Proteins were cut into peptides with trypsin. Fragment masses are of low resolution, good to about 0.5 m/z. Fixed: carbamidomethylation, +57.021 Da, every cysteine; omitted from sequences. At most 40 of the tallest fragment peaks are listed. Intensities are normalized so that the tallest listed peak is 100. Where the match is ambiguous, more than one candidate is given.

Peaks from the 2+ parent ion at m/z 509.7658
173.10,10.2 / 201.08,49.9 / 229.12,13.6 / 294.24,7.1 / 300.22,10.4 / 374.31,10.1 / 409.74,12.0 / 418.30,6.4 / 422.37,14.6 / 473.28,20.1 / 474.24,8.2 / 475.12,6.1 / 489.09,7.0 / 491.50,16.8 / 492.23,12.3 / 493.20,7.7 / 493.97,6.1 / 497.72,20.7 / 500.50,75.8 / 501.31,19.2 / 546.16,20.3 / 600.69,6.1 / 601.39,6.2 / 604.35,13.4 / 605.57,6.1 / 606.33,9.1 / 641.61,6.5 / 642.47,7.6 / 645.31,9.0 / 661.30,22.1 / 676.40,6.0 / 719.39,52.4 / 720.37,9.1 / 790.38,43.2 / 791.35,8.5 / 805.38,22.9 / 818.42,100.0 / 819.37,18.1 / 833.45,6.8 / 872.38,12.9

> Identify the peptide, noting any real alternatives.
AEVDMVQVK
Confidence: very strong

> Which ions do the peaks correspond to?
y3 +QVK (374.31), y4 +V (473.28), y5 +M (604.35), y6 +D (719.39), y7 +V (818.42), y7^2 (409.74), b2 +AE (201.08), b3 +V (300.22), b5 +DM (546.16), b6 +V (645.31), b8 +QV (872.38), y2-NH3 (229.12), a2 (173.10), parent-H2O^2 (500.50), y4 isotope (474.24), y6 isotope (720.37), y7 isotope (819.37)

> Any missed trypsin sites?
No site was missed.